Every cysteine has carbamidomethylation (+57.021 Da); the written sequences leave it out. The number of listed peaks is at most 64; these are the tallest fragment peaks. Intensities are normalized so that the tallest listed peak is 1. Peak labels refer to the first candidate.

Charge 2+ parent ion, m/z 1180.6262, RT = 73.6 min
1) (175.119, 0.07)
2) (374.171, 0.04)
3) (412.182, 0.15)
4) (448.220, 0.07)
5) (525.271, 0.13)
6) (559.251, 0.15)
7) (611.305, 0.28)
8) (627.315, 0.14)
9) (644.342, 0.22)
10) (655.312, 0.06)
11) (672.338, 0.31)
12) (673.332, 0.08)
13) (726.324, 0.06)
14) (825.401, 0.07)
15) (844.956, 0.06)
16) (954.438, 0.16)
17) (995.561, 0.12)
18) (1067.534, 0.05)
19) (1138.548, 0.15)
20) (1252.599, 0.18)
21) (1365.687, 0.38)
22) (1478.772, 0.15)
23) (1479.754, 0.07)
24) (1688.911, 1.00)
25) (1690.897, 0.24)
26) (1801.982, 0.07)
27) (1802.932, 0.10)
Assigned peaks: 175.119 is y1, 374.171 is b3, 412.182 is internal PEGQ, 559.251 is b5, 611.305 is y5, 644.342 is a6, 655.312 is b6-NH3, 672.338 is b6, 726.324 is y6, 825.401 is y7, 844.956 is y15(2+), 954.438 is y8, 995.561 is b9, 1067.534 is y9, 1138.548 is y10, 1252.599 is y11, 1365.687 is y12, 1478.772 is y13, 1688.911 is y15, 1801.982 is y16
Putative peptide: FPEGQLPLILNALEVDNQGHR
Match confidence: firm
Precursor mass error: +4.0 ppm; Backbone bonds with an ion: 13 of 20; Precursor neutral mass: 2359.238 Da; Stretches of unproven order: F1-E3, G4-Q5, P7-L8, N17-H20

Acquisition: Biological source: Brucella abortus. Sample conditions: strain: 104-M; material: cells. Proteolytic enzyme: trypsin. The spectra were recorded on Q Exactive.